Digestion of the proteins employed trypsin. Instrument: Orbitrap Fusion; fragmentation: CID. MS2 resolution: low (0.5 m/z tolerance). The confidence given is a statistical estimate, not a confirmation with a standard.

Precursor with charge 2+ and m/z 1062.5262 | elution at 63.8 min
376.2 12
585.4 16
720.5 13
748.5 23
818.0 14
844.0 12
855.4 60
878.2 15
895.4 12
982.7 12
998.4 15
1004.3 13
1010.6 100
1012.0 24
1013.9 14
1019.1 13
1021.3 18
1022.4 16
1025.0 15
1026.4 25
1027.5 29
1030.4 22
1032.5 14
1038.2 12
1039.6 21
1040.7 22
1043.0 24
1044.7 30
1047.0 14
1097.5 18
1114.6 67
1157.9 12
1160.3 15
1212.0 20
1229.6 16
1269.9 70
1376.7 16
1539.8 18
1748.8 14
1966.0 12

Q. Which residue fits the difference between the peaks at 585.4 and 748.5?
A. Difference 163.1, in line with tyrosine (Y) (residue mass 163.1).

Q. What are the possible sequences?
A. [TMT6plex]-GQK[Acetyl]YFDSGDYNMAK[TMT6plex], probability 99%

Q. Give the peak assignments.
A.
- 376.2: y_1
- 855.4: y_5
- 1027.5: y_7
- 1114.6: y_8
- 1229.6: y_9
- 1376.7: y_10
- 1539.8: y_11
- 585.4: b_3
- 748.5: b_4
- 895.4: b_5
- 1010.6: b_6
- 1269.9: b_9
- 1748.8: b_13
- 720.5: a_4
- 982.7: a_6
- 1097.5: b_7 or y_8-NH3

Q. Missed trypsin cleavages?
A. Count: 0.